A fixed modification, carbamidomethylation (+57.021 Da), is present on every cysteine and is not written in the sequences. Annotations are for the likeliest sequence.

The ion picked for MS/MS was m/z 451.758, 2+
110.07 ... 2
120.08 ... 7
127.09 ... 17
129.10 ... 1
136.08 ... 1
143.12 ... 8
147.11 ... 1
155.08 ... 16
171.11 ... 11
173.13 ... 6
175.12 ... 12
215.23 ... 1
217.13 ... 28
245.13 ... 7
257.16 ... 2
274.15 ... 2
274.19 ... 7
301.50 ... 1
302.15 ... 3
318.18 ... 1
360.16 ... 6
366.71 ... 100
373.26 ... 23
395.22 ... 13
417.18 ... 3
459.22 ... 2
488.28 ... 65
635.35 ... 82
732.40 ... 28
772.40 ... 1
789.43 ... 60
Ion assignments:
120.08,F immonium
127.09,int. GP-CO
143.12,a(2)
155.08,int. GP
171.11,b(2)
175.12,y(1)
217.13,int. PF-CO
245.13,int. PF
257.16,y(2)-NH3
274.19,y(2)
302.15,int. GPF
318.18,y(5)++
360.16,int. PFD
366.71,y(6)++
373.26,y(3)
395.22,y(7)++
417.18,int. GPFD
459.22,int. PFDV
488.28,y(4)
635.35,y(5)
732.40,y(6)
772.40,y(7)-NH3
789.43,y(7)
Proposed peptides:
1. LGPFDVVR | 99%
Mods: none
Chemical formula: C42H67N11O11
Theoretical neutral mass: 901.5022 Da
Backbone bonds with an ion: 7 of 7

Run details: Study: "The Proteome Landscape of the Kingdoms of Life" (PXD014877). Recorded for this sample: organism: Gallus gallus; fraction: high-pH fraction 7. The enzyme used for digestion was trypsin. The mass spectrometer used was Q Exactive, with HCD as the fragmentation method.